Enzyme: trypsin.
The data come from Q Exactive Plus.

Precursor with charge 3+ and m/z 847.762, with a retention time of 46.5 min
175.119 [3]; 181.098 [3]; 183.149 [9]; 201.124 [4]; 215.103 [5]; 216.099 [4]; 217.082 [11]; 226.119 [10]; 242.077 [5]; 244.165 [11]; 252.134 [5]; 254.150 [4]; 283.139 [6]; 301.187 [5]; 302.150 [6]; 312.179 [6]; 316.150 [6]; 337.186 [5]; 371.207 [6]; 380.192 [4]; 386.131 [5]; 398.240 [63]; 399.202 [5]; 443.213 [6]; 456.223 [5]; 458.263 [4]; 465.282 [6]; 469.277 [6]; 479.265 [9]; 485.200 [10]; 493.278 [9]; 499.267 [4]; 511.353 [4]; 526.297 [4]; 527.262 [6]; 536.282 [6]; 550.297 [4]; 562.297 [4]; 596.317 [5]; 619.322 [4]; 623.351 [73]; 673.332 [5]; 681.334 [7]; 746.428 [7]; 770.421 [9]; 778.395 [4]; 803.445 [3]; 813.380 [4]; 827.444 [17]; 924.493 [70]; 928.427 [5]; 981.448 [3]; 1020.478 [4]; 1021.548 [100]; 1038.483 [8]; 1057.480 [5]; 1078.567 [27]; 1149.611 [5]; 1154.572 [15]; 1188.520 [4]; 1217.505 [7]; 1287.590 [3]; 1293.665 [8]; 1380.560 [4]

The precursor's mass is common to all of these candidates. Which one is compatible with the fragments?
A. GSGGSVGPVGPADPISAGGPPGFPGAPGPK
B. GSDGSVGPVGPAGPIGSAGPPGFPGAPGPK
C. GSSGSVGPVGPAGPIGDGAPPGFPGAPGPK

B

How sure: 99%
Annotation:
y2 244.165
y3 301.187
y4 398.240
y5 469.277
y6 526.297
y7 623.351
y7^2 312.179
y8 770.421
y9 827.444
y10 924.493
y11 1021.548
y12 1078.567
y13 1149.611
y15 1293.665
b10 813.380
b12 981.448
b13 1038.483
b3-H2O 242.077
b5-H2O 386.131
b6-H2O 485.200
b13-H2O 1020.478
int. GSA 216.099
int. GPA 226.119
int. GPP 252.134
int. VGP 254.150
int. GPAG 283.139
int. PGF 302.150
int. PGAPG 380.192
int. PPGF 399.202
int. PGFPG 456.223
int. PVGPAG 479.265
int. PAGPIG 493.278
int. PGFPGA 527.262